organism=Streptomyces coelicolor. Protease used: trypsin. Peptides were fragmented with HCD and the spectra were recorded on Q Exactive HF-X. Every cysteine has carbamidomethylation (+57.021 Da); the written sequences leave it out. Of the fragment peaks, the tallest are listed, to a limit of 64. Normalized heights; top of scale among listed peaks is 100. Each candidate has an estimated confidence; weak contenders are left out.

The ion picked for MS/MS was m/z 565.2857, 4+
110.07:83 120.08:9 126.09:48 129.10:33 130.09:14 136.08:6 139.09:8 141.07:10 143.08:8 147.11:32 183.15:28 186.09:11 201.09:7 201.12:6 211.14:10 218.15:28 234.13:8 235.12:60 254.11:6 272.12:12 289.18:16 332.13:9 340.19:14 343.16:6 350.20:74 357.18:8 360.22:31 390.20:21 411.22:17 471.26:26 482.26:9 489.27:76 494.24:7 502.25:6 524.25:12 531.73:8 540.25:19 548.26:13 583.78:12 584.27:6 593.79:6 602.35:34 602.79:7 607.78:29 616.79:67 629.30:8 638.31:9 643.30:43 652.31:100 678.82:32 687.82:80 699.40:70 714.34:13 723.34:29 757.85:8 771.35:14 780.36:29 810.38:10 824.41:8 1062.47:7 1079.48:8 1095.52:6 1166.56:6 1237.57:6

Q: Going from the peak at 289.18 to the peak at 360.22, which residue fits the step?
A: The gap is 71.04, which matches alanine (A), residue mass 71.04.

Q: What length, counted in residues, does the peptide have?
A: 21 amino acid residues.

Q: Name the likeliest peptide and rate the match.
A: HPDFEALHDK(+42.01)AAANPLEAAAK - firm

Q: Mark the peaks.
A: 110.07 [immonium H]; 120.08 [immonium F]; 126.09 [immonium K(ac)-NH3]; 129.10 [y1-H2O]; 130.09 [y1-NH3]; 143.08 [int(AA)]; 147.11 [y1]; 183.15 [int(PL-CO)]; 186.09 [int(AN)]; 201.09 [int(EA)]; 201.12 [y2-NH3]; 211.14 [int(PL)]; 218.15 [y2]; 235.12 [b2]; 254.11 [int(EAA-H2O)]; 272.12 [int(EAA)]; 289.18 [y3]; 332.13 [b3-H2O]; 340.19 [int(PLE)]; 343.16 [int(EAAA)]; 350.20 [y7++]; 357.18 [int(DK(+42.01)A)]; 360.22 [y4]; 411.22 [int(PLEA)]; 471.26 [y5-H2O]; 482.26 [int(PLEAA)]; 489.27 [y5]; 494.24 [int(HDK(+42.01)A)]; 531.73 [b9++]; 602.35 [y6]; 607.78 [b10-H2O++]; 616.79 [b10++]; 643.30 [b11-H2O++]; 652.31 [b11++]; 678.82 [b12-H2O++]; 687.82 [b12++]; 699.40 [y7]; 714.34 [b13-H2O++]; 723.34 [b13++]; 780.36 [b14++]; 810.38 [b7]

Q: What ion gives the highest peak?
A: That's b11++ at m/z 652.31, in other words the first 11 residues (HPDFEALHDKA), charge 2+.

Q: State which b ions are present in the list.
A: b2, b7, b9, b10, b11, b12, b13 and b14.

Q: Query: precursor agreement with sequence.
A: The m/z calculates to 565.2855, so the error is +0.4 ppm.

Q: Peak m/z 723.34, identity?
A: Ion: b13++. m/z: 723.34. Corresponds to the first 13 residues (HPDFEALHDKAAA), charge 2+.